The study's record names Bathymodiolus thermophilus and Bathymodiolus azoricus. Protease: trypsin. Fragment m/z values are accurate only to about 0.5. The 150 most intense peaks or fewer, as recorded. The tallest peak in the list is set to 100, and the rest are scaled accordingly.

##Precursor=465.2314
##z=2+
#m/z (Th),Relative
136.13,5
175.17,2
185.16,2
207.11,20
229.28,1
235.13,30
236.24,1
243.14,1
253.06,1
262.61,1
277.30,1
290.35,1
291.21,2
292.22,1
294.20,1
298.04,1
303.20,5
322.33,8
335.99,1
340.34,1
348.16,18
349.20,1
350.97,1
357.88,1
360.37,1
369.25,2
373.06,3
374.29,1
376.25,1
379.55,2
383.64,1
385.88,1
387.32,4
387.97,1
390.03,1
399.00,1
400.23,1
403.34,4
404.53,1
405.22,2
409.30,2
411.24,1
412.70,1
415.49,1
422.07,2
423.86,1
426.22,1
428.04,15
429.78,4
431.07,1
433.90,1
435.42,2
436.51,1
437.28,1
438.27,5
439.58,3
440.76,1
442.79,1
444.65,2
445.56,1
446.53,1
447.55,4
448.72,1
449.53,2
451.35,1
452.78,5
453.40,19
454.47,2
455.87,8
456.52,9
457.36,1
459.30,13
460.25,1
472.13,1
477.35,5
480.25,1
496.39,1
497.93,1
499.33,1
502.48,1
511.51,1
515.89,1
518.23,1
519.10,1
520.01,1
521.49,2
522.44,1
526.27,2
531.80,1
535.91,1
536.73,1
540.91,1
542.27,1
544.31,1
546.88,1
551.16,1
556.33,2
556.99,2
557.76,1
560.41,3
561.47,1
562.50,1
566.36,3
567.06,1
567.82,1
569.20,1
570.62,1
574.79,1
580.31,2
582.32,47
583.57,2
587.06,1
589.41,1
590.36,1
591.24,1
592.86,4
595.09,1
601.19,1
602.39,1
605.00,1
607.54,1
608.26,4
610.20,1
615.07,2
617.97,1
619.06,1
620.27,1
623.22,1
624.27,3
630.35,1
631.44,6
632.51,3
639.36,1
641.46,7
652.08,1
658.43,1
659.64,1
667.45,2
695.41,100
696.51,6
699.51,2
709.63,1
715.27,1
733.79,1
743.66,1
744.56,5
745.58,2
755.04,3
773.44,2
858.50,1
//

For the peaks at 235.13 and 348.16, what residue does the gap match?
The interval measures 113.03 and matches leucine or isoleucine (L/I), residue mass 113.08.

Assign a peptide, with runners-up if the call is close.
AYLEMFR
P(correct): 99%

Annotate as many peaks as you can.
Y immonium at 136.13; y1 at 175.17; a2 at 207.11; b2 at 235.13; y2 at 322.33; b3 at 348.16; y6^2+ at 429.78; y3 at 453.40; y3 isotope at 454.47; prec-H2O^2+ at 456.52; b4-H2O at 459.30; b4-H2O isotope at 460.25; b4 at 477.35; y4 at 582.32; b5 at 608.26; y5 at 695.41; y5 isotope at 696.51

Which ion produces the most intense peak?
The annotation at m/z 695.41 is y5, which stands for the last 5 residues (LEMFR), charge 1+.

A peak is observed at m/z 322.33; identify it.
m/z 322.33 is identified as y2, representing the last 2 residues (FR), charge 1+.

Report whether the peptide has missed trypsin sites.
Count: 0.